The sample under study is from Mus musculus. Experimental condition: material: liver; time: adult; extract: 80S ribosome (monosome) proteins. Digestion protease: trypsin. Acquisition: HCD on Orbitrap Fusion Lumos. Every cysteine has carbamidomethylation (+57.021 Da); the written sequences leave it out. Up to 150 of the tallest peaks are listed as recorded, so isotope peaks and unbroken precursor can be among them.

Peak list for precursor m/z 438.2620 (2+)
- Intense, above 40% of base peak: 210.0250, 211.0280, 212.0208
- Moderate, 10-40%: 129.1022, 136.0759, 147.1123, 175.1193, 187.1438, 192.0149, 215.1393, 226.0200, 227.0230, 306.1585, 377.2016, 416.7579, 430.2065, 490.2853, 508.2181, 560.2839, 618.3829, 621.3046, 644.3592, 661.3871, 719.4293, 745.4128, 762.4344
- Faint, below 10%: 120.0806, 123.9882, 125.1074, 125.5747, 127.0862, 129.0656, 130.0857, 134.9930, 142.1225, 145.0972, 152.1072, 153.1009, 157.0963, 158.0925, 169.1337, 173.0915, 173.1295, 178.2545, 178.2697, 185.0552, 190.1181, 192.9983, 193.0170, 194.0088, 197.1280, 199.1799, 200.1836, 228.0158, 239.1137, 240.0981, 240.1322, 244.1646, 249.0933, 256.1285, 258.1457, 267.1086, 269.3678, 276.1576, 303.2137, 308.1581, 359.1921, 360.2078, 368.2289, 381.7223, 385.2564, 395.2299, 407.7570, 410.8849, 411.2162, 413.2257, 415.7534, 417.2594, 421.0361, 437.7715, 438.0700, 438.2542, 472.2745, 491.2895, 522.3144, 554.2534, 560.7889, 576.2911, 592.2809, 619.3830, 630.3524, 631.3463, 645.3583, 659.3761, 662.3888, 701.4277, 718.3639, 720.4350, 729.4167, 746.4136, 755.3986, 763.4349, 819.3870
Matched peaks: y1 +K = 147.1123, y2 +E = 276.1576, y3 +T = 377.2016, y4 +L = 490.2853, y5 +K[Carbamyl] = 661.3871, y6 +T = 762.4344, y6++ = 381.7223, b2 +LT = 215.1393, b6 = 729.4167, y1-H2O = 129.1022, y1-NH3 = 130.0857, y2-H2O = 258.1457, y3-H2O = 359.1921, y4-H2O = 472.2745, y5-NH3 = 644.3592, y6-NH3 = 745.4128, b2-H2O = 197.1280, b3-H2O = 368.2289, a2 = 187.1438, y4 13C = 491.2895, y5-NH3 13C = 645.3583, y5 13C = 662.3888, y6-NH3 13C = 746.4136, y6 13C = 763.4349
Likeliest peptide: LTK[Carbamyl]LTEK (fairly high)
Chemical formula: C38H70N10O13
Calculated mass: 874.5124 Da
Precursor mass error: -3.3 ppm
Cleavages seen: 6 of 6
Residues whose order the peaks leave open: none